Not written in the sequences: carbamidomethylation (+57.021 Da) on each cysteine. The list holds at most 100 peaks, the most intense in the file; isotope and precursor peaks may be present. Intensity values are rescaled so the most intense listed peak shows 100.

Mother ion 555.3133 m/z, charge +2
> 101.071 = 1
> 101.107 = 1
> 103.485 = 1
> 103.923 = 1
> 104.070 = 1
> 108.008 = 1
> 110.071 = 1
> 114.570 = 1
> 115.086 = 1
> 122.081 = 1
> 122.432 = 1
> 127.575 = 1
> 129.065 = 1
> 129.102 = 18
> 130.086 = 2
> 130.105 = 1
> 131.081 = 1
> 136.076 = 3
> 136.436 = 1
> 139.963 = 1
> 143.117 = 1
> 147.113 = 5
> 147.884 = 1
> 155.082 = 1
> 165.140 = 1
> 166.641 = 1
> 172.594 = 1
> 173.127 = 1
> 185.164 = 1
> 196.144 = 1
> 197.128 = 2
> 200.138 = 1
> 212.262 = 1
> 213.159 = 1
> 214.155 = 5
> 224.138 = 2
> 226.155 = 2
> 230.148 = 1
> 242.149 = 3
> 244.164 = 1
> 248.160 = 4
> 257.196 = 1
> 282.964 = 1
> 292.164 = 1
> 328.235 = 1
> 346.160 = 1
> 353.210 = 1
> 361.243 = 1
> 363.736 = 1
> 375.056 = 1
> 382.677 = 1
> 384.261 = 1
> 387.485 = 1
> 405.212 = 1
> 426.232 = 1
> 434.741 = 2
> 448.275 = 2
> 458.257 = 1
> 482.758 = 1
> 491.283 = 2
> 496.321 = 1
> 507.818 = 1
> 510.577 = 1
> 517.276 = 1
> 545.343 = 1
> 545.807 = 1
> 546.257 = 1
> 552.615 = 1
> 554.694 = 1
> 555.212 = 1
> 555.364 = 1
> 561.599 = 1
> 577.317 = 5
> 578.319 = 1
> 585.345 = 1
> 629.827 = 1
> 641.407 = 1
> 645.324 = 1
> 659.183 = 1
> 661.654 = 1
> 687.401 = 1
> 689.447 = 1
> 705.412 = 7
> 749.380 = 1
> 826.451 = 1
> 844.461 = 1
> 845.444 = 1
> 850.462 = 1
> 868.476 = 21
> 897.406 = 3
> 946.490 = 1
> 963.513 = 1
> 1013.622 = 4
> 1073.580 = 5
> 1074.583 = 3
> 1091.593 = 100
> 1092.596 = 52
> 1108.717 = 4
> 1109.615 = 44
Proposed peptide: QLYKESLTK
Posterior probability: 0.99
PTMs: none
Molecular formula: C50H84N12O16
Error: -0.7 ppm
Explained intensity: 39%
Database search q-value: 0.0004
Protein match: Myosin-10 (MYH10, P35580)
Order taken from the database: none
Fragment ions:
ion	m/z
a1	101.07
Imm-K	101.11
y1-H2O	129.10
y1-NH3	130.09
y1-H2O isotope	130.11
Imm-Y	136.08
y1	147.11
a2	214.16
b2-H2O	224.14
y2-H2O	230.15
b2	242.15
y2	248.16
y6 2+	353.21
y3	361.24
b3	405.21
y7-NH3 2+	426.23
y7 2+	434.74
y4	448.28
internal KESL	458.26
y8 2+	491.28
y5	577.32
y5 isotope	578.32
b5-NH3	645.32
y6-H2O	687.40
y6	705.41
b6	749.38
b7-H2O	844.46
b7-NH3	845.44
y7-H2O	850.46
y7	868.48
b8-NH3	946.49
b8	963.51
prec	1109.62

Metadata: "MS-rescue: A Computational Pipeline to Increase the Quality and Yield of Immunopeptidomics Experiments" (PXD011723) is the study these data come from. The sample was prepared from Homo sapiens. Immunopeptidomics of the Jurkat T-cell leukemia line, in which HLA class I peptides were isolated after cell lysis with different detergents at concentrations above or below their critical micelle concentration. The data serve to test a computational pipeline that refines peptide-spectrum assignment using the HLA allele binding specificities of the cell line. Take into account that no protease digestion was applied to these peptides. The instrument in this experiment was Orbitrap Fusion Lumos.